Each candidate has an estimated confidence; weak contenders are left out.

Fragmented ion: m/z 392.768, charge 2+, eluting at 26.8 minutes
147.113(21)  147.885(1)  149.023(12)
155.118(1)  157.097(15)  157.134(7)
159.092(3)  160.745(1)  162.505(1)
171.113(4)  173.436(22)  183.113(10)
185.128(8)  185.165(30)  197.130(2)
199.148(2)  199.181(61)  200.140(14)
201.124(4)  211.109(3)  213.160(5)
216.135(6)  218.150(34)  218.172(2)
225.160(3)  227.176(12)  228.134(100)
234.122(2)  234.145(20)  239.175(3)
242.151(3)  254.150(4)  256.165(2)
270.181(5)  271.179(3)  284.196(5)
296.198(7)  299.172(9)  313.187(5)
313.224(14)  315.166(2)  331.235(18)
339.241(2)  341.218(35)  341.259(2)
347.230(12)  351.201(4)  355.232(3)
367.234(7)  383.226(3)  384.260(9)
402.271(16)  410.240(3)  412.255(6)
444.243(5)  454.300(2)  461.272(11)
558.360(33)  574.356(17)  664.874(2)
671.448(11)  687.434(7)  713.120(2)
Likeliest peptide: IIGVALAK (firm, 99%)
Mods: none
Elemental formula: C37H69N9O9
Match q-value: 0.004
Organism: Clostridioides difficile
Order not fixed by the main ion series: none
Fragment ions:
147.113(21) [y1]  147.885(1) [unassigned]  149.023(12) [unassigned]
155.118(1) [unassigned]  157.097(15) [unassigned]  157.134(7) [unassigned]
159.092(3) [unassigned]  160.745(1) [unassigned]  162.505(1) [unassigned]
171.113(4) [unassigned]  173.436(22) [unassigned]  183.113(10) [unassigned]
185.128(8) [unassigned]  185.165(30) [unassigned]  197.130(2) [unassigned]
199.148(2) [unassigned]  199.181(61) [a2]  200.140(14) [y2-H2O]
201.124(4) [y2-NH3]  211.109(3) [unassigned]  213.160(5) [unassigned]
216.135(6) [unassigned]  218.150(34) [y2]  218.172(2) [unassigned]
225.160(3) [unassigned]  227.176(12) [b2]  228.134(100) [internal GVA]
234.122(2) [unassigned]  234.145(20) [unassigned]  239.175(3) [unassigned]
242.151(3) [unassigned]  254.150(4) [unassigned]  256.165(2) [internal ALA]
270.181(5) [internal IGV]  271.179(3) [unassigned]  284.196(5) [b3]
296.198(7) [unassigned]  299.172(9) [unassigned]  313.187(5) [unassigned]
313.224(14) [y3-H2O]  315.166(2) [unassigned]  331.235(18) [y3]
339.241(2) [unassigned]  341.218(35) [internal IGVA]  341.259(2) [unassigned]
347.230(12) [unassigned]  351.201(4) [unassigned]  355.232(3) [internal VALA]
367.234(7) [unassigned]  383.226(3) [unassigned]  384.260(9) [parent-NH3²⁺]
402.271(16) [y4]  410.240(3) [unassigned]  412.255(6) [unassigned]
444.243(5) [unassigned]  454.300(2) [b5]  461.272(11) [unassigned]
558.360(33) [y6]  574.356(17) [unassigned]  664.874(2) [unassigned]
671.448(11) [y7]  687.434(7) [unassigned]  713.120(2) [unassigned]

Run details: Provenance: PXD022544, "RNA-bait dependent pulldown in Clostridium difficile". Organism of origin: Clostridioides difficile 630. Proteins were proteolysed with trypsin. Mass spectrometer: Orbitrap Fusion. Fragmentation method: HCD.